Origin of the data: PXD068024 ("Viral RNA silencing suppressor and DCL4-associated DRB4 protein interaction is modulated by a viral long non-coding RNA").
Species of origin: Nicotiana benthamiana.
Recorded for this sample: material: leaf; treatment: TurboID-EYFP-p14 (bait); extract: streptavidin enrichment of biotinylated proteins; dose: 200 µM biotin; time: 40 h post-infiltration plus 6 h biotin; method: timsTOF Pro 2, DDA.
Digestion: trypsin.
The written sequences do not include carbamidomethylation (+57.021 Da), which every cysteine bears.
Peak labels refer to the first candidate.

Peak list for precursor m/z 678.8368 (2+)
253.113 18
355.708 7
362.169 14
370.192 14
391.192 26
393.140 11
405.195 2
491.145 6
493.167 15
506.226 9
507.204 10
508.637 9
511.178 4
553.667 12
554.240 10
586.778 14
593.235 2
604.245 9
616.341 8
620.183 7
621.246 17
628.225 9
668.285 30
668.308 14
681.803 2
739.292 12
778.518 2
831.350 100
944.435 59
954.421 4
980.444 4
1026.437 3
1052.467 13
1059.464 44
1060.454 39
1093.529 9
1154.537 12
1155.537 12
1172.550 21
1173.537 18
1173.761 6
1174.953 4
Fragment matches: 393.14 is YND internal, 506.23 is DLYN internal, 554.24 is y4, 586.78 is y9++, 668.29 is y5, 831.35 is y6, 944.44 is y7, 1059.46 is y8, 1154.54 is y9-H2O, 1155.54 is y9-NH3, 1172.55 is y9
Candidate sequences: {"AILDLYNDYEK": "80%", "ALLDLYNDYEK": "15%"}
Measured neutral mass: 1355.659 Da